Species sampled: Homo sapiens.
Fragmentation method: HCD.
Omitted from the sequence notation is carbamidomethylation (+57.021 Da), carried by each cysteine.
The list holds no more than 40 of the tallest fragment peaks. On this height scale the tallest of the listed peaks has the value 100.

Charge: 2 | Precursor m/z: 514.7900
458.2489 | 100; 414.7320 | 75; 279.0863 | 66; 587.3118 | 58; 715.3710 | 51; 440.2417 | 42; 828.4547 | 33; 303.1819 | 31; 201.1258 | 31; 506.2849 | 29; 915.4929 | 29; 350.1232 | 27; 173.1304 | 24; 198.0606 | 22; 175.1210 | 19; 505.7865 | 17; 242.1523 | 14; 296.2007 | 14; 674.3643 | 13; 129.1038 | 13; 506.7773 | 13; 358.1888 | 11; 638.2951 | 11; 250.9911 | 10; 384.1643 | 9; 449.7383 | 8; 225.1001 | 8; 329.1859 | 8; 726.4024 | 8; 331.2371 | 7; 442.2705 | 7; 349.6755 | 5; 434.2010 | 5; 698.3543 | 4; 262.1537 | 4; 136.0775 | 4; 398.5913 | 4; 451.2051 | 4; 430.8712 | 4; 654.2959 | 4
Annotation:
  173.1304 a2
  175.1210 y1
  201.1258 b2
  242.1523 internal LQ
  296.2007 b3-H2O
  303.1819 y2
  329.1859 internal SLQ
  349.6755 y5-NH3(2+)
  358.1888 y5(2+)
  414.7320 y6(2+)
  440.2417 y3
  442.2705 b4
  449.7383 y7-NH3(2+)
  458.2489 y7(2+)
  505.7865 prec-H2O(2+)
  587.3118 y4
  715.3710 y5
  726.4024 b6
  828.4547 y6
  915.4929 y7
Candidates, best first:
1) ISLQFHQR: confident, 99%
Modified residues: none
Intensity explained: 69%
Bond coverage: 7 of 7
Taxon: Homo sapiens
Residues the ladder does not order: none